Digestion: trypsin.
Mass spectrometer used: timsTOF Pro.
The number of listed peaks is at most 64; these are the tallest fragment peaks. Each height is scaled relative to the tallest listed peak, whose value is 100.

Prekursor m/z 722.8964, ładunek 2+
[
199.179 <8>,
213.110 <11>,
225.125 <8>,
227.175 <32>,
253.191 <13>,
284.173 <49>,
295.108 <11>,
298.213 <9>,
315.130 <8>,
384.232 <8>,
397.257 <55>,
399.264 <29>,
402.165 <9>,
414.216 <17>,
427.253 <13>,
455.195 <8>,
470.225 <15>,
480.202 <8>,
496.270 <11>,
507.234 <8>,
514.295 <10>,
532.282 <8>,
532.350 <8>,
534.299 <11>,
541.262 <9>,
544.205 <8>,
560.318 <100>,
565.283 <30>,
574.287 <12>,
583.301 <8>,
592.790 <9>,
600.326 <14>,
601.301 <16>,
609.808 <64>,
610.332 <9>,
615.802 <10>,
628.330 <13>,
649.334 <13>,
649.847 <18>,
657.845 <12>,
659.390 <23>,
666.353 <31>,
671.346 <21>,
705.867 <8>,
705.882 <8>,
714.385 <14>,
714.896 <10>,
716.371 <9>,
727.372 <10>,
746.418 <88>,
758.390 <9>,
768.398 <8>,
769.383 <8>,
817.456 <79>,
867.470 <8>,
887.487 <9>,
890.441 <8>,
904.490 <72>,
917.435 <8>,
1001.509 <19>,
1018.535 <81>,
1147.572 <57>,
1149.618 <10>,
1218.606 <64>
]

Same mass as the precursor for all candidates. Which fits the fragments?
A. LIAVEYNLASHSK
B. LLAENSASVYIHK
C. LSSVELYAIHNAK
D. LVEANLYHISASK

B = LLAENSASVYIHK.

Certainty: confident
Peak annotations: 199.18 [a2] | 227.18 [b2] | 284.17 [y2] | 298.21 [b3] | 315.13 [int AEN] | 397.26 [y3] | 402.17 [int AENS] | 414.22 [int YIH] | 427.25 [b4] | 560.32 [y4] | 565.28 [y10-H2O^2] | 574.29 [y10^2] | 601.30 [y11-NH3^2] | 609.81 [y11^2] | 628.33 [b6] | 649.85 [b12^2] | 657.85 [y12-NH3^2] | 659.39 [y5] | 666.35 [y12^2] | 714.39 [prec-NH3^2] | 746.42 [y6] | 768.40 [b8-H2O] | 769.38 [b8-NH3] | 817.46 [y7] | 867.47 [b9-H2O] | 904.49 [y8] | 1001.51 [y9-NH3] | 1018.54 [y9] | 1147.57 [y10] | 1218.61 [y11]